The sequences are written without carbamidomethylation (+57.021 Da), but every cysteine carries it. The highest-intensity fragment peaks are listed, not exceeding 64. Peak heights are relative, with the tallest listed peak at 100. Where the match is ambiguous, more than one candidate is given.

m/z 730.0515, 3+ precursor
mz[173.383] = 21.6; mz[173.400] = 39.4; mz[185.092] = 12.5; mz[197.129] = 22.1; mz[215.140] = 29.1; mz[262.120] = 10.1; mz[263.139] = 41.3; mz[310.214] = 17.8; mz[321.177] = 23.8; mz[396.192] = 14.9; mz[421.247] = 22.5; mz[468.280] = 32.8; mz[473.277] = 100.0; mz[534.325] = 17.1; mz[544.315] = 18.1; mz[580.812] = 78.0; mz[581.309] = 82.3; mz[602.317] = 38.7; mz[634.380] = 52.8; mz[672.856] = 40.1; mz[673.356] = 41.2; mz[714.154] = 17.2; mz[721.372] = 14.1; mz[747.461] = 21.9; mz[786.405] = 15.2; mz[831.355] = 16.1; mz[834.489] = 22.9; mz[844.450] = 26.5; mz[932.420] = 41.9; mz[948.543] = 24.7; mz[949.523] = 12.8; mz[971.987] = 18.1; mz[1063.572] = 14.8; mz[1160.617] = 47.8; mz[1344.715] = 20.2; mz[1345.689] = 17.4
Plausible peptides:
1) Q[+0.9840]LPVIYQ[+0.9840]PSPDNSISLISSK (medium)
Annotation:
- PS internal, 185.092
- PV internal, 197.129
- a_2, 215.140
- LPV internal, 310.214
- y_3, 321.177
- b_4-H2O, 421.247
- PVIY internal, 473.277
- b_5-H2O, 534.325
- y_11²⁺, 580.812
- y_11²⁺ 13C, 581.309
- PVIYQ[+0.9840] internal, 602.317
- y_6, 634.380
- y_13²⁺, 672.856
- y_13²⁺ 13C, 673.356
- y_7, 747.461
- y_8, 834.489
- b_7, 844.450
- y_9, 948.543
- y_10, 1063.572
- y_11, 1160.617
- y_13, 1344.715

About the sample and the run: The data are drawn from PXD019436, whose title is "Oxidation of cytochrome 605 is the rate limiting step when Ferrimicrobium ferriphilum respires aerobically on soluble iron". The sample was taken from Ferrimicrobium acidiphilum DSM 19497. Enzyme: trypsin. Fragmentation by HCD; spectra measured on Orbitrap Fusion.